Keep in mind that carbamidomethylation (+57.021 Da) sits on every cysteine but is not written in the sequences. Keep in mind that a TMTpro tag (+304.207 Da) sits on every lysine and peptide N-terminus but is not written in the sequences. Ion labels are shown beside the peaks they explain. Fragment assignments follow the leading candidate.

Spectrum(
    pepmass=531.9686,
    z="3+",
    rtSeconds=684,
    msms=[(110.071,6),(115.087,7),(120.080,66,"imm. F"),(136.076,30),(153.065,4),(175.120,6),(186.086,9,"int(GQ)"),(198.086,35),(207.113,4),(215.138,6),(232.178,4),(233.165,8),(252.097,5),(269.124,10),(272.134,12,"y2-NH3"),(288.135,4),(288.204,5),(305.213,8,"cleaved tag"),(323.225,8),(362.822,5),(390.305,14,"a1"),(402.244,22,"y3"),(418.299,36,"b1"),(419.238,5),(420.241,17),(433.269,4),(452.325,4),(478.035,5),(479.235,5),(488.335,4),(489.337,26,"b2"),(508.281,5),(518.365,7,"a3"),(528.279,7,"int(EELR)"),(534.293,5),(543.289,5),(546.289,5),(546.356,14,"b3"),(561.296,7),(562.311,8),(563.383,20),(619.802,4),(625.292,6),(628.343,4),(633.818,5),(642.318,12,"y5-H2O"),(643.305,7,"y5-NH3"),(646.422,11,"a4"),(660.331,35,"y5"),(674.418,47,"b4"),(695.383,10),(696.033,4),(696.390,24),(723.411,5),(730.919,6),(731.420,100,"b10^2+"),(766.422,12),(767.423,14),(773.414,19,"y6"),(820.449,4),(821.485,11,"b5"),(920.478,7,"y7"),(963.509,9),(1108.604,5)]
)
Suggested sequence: LAGQFLEELRN
Confidence in the match: high, 99%
PTMs: only the fixed ones
Elemental formula: C65[13C]7H117N17[15N]2O21
Calculated monoisotopic mass: 1592.8847 Da
Error: -0.5 ppm
Explained intensity: 57%
Backbone bonds with an ion: 8 of 10
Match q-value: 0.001
Protein: Myelin-oligodendrocyte glycoprotein (MOG, Q16653)
Residues: 235-245
Organism: Homo sapiens
Specificity: one end was not made by the enzyme
Order not shown by the fragments: L9-R10

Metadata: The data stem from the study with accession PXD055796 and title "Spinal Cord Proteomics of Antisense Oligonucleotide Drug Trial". The sample under study is from Homo sapiens. Sample details: run type: fraction series; material: spinal cord tissue; extract: high-pH reversed-phase peptide fraction; fraction: 87. The digest was prepared with trypsin. Precursors were fragmented using HCD; instrument: Orbitrap Astral.